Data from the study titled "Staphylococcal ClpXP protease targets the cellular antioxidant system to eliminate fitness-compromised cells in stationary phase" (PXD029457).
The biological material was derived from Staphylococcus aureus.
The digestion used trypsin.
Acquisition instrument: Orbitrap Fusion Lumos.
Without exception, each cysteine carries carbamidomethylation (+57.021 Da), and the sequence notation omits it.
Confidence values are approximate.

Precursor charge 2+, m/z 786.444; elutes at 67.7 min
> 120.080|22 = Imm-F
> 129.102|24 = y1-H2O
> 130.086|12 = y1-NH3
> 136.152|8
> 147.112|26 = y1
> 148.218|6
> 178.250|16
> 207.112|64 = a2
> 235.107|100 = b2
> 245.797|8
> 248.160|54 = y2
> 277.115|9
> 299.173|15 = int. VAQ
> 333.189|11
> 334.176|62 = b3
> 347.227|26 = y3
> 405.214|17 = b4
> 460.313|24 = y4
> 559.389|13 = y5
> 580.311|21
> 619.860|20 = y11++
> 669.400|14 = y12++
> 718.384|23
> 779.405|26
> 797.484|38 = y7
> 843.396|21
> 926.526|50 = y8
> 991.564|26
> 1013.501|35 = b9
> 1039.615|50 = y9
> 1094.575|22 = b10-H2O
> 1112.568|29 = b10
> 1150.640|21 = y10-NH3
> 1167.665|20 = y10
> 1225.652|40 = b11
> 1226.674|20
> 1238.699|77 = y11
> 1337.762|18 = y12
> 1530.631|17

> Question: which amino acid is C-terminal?
Lysine (K).

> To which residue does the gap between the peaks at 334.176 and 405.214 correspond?
Spacing 71.038 -> alanine (A), residue mass 71.037.

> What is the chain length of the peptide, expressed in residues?
14 residues in total.

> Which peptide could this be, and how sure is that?
SFVAQIEHTVIVTK
Confidence in the match: 99%
Runners-up: none close

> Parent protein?
Methionine aminopeptidase (map, P0A078), residues 227 to 240.